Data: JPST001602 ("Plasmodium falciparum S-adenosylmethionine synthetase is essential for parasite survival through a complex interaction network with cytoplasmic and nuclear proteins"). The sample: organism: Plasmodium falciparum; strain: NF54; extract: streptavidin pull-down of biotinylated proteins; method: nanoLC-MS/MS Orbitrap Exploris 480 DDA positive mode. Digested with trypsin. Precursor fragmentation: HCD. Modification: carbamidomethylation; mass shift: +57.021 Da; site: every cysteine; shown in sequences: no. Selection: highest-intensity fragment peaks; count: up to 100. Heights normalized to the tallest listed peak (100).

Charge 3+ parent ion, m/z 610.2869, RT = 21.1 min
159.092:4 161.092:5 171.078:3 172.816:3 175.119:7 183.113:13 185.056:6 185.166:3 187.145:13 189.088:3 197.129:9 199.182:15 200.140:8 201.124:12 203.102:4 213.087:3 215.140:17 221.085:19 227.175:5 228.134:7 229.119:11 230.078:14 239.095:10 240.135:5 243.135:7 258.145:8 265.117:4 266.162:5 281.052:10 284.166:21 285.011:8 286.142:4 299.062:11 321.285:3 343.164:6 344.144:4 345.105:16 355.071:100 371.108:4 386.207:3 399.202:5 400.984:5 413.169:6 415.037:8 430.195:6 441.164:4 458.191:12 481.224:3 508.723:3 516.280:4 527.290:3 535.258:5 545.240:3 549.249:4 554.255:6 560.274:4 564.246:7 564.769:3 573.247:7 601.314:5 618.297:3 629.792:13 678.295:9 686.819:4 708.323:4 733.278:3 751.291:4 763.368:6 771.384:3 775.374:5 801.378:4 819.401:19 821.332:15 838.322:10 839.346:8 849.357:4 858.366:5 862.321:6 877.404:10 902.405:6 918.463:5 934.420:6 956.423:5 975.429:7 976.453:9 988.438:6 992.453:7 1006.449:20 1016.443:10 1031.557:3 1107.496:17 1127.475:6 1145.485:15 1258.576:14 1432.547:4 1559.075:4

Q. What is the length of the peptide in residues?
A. 15 residues in total.

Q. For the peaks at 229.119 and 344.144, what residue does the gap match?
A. They sit 115.025 apart, and that matches aspartate (D) (residue mass 115.027).

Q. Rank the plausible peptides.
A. {"IDDNIIENDEMKDHK": 0.99}

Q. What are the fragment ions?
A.
1145.485  y9
1258.576  y10
629.792  y10 2+
458.191  b4
201.124  a2
229.119  b2
1016.443  y8
573.247  y9 2+
564.246  y9-H2O 2+
1127.475  y9-H2O
430.195  a4
554.255  b5-NH3
902.405  y7
399.202  y3
266.162  y2-H2O
858.366  y14 2+
344.144  b3
441.164  b4-NH3
508.723  y8 2+
527.290  y4

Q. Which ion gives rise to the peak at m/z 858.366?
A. m/z 858.366 = y14 2+; the last 14 residues (DDNIIENDEMKDHK), charge 2+.